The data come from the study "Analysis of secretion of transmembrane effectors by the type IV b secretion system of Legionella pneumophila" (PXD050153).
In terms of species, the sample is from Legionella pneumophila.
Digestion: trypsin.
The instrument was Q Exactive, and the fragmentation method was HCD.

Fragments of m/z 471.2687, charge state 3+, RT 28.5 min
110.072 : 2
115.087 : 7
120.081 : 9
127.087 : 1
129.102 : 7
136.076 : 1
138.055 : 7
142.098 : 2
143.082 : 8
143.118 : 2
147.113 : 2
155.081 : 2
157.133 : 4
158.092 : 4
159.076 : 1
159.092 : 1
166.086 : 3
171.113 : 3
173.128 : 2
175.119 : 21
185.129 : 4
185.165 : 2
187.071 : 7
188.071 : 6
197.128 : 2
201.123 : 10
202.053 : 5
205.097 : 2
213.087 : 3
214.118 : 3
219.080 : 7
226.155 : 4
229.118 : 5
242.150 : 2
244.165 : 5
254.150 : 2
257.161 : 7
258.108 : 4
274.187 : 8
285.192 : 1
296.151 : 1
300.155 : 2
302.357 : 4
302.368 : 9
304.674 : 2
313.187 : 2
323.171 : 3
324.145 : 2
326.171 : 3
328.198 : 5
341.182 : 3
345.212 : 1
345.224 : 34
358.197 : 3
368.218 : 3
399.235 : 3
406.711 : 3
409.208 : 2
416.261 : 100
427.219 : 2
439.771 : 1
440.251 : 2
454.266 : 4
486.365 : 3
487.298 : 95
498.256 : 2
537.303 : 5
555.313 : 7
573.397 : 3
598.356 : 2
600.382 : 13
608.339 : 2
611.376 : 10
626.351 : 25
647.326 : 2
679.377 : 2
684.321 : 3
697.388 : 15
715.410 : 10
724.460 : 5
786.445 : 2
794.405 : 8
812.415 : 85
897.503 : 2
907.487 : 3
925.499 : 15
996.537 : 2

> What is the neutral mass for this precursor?
1410.784 Da, which is the difference m/z − 1.00728 multiplied by 3.

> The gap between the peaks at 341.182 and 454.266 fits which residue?
The interval measures 113.084 and matches leucine or isoleucine (L/I), residue mass 113.084.

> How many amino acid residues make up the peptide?
Peptide length = 14 residues.

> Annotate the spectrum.
y1 +R: 175.119
y2 +V: 274.187
y3 +A: 345.224
y4 +A: 416.261
y5 +A: 487.298
y6 +L: 600.382
y7 +D: 715.410
y8 +A: 786.445
b2 +KP: 226.155
b3 +D: 341.182
b4 +L: 454.266
b5 +T: 555.313
b6 +A: 626.351
b7 +A: 697.388
b8 +D: 812.415
b8²⁺: 406.711
b9 +L: 925.499
b10 +A: 996.537
y1-NH3: 158.092
y2-NH3: 257.161
y3-NH3: 328.198
y4-NH3: 399.235
b3-H2O: 323.171
b5-H2O: 537.303
b6-H2O: 608.339
b6-H2O²⁺: 304.674
b7-H2O: 679.377
b8-H2O: 794.405
b9-H2O: 907.487
a3: 313.187
a6: 598.356
a9: 897.503
internal AA-CO: 115.087
internal AA: 143.082
internal AV-CO: 143.118
internal LA-CO: 157.133
internal AD-CO: 159.076
internal AV: 171.113
internal LA: 185.129
internal AD: 187.071
internal DL-CO: 201.123
internal PD: 213.087
internal AAA: 214.118
internal DL: 229.118
internal AAV: 242.150
internal AAD: 258.108
internal ADL: 300.155
internal PDL: 326.171
internal PDLT: 427.219
internal PDLTA: 498.256

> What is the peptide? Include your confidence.
KPDLTAADLAAAVR 99%

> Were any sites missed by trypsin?
Zero.

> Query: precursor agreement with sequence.
The calculated m/z equals 471.2683; accordingly, the error equals +0.8 ppm.

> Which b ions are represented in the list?
b2, b3, b4, b5, b6, b7, b8, b9 and b10.

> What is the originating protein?
Large ribosomal subunit protein uL11 (rplK, Q5ZYQ4), residues 114 to 127.